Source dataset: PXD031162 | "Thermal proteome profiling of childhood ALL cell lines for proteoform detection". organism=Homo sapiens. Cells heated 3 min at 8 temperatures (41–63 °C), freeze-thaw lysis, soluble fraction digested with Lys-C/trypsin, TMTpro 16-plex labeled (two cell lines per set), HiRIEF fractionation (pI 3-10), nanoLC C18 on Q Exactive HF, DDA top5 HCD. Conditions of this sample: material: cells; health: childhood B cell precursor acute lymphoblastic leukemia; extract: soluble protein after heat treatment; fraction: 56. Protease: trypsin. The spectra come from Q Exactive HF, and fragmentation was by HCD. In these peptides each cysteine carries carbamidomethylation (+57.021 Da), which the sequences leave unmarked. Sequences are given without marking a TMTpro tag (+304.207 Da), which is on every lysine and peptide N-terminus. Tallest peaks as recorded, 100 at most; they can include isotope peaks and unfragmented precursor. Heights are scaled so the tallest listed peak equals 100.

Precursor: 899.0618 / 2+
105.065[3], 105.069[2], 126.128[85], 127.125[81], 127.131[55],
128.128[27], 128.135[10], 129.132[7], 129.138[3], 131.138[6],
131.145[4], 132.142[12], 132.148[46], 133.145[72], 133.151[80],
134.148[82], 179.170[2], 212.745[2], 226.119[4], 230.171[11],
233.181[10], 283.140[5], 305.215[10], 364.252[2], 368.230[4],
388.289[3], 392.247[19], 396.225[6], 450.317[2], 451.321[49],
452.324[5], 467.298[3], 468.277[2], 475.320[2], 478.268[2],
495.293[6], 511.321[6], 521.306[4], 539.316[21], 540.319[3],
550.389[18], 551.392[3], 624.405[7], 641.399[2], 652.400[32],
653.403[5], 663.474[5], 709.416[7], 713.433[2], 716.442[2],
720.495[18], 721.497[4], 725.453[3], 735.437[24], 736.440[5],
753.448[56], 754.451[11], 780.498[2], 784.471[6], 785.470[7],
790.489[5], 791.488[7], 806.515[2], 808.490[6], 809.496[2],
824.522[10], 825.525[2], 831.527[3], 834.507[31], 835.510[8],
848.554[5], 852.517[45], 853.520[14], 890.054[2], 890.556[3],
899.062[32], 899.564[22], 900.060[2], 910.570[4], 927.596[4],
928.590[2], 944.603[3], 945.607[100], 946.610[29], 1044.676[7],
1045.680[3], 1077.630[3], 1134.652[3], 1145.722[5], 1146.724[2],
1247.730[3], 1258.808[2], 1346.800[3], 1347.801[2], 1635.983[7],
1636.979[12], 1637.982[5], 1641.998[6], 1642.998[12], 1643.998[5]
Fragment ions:
- y6, 945.607
- reporter, 126.128
- reporter, 134.148
- reporter, 127.125
- reporter, 133.151
- reporter, 133.145
- b4, 753.448
- reporter, 127.131
- y1, 451.321
- reporter, 132.148
- b5, 852.517
- b3, 652.400
- precursor^2, 899.062
- b5-18, 834.507
- y6 isotope, 946.610
- reporter, 128.128
- b4-18, 735.437
- precursor^2 isotope, 899.564
- b2, 539.316
- b1, 392.247
- y2, 550.389
- y4, 720.495
- b5 isotope, 853.520
- reporter, 132.142
- b4 isotope, 754.451
- reporter, 128.135
- intact tag, 305.215
- a5, 824.522
- b5-18 isotope, 835.510
- a3, 624.405
- y7, 1044.676
- reporter, 129.132
- reporter, 131.138
- int. PQGLV, 495.293
- a2, 511.321
- int. PQGL, 396.225
- y3, 663.474
- b3 isotope, 653.403
- b4-18 isotope, 736.440
- int. PQG, 283.140
- y1 isotope, 452.324
- y8, 1145.722
- y5, 848.554
- b2-18, 521.306
- reporter, 131.145
- int. PQ, 226.119
- y4 isotope, 721.497
- reporter, 129.138
- a4, 725.453
- y2 isotope, 551.392
- b9, 1247.730
- b7, 1077.630
- b2 isotope, 540.319
- b10, 1346.800
- b8, 1134.652
- y7 isotope, 1045.680
- precursor-17^2, 890.556
- y5-17, 831.527
- y9, 1258.808
- a5 isotope, 825.525
- precursor^2 2nd isotope, 900.060
- y8 isotope, 1146.724
- precursor-18^2, 890.054
- a1, 364.252
- b10 isotope, 1347.801
Candidate peptides:
1. SFLTVPQGLVK (99%)
Modified residues: only the fixed ones | Share of listed intensity explained: 89% | Bond coverage: 10 of 10 | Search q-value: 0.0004 | Protein match: Glomulin (GLMN, Q92990) | Position in protein: 360-370 | Neutral mass: 1796.109 Da | Residues the ladder does not order: none